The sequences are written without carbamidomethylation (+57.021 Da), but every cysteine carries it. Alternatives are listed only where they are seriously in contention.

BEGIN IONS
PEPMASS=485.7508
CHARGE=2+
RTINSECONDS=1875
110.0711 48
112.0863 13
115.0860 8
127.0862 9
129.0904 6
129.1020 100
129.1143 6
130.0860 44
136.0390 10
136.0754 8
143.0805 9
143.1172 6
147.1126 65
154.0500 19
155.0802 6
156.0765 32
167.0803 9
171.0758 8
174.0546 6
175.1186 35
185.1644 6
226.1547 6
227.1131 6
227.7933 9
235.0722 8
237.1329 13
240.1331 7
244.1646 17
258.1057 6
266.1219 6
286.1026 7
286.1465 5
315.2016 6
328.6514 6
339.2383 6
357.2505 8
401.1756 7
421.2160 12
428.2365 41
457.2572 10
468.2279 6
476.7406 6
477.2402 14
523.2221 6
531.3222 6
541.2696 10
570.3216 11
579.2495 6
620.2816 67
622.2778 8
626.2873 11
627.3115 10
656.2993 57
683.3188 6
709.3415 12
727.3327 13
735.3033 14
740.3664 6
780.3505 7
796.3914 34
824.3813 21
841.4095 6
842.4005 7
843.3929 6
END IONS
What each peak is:
* 147.1126 = y(1) +K
* 315.2016 = y(3) +PA
* 570.3216 = y(6) +PTG
* 428.2365 = y(8)++ +ER
* 401.1756 = b(3) +DER
* 656.2993 = b(6) +PTG
* 328.6514 = b(6)++
* 824.3813 = b(8) +PA
* 129.1020 = y(1)-H2O
* 130.0860 = y(1)-NH3
* 796.3914 = a(8)
* 476.7406 = prec-H2O++
* 477.2402 = prec-NH3++
* 112.0863 = immonium R-NH3
* 129.1143 = immonium R
Top hit: DERPTGPAK (prob. 0.95)
Modifications: none
Precursor mass error: -0.9 ppm
Matched intensity: 44%
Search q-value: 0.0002
Neutral mass: 969.487 Da
Stretches of unproven order: E2-R3, P4-G6, P7-A8

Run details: The biological source of the sample is Mus musculus. Peptides were generated by digestion with trypsin. Note that the data were acquired on Orbitrap Exploris 480 with HCD fragmentation.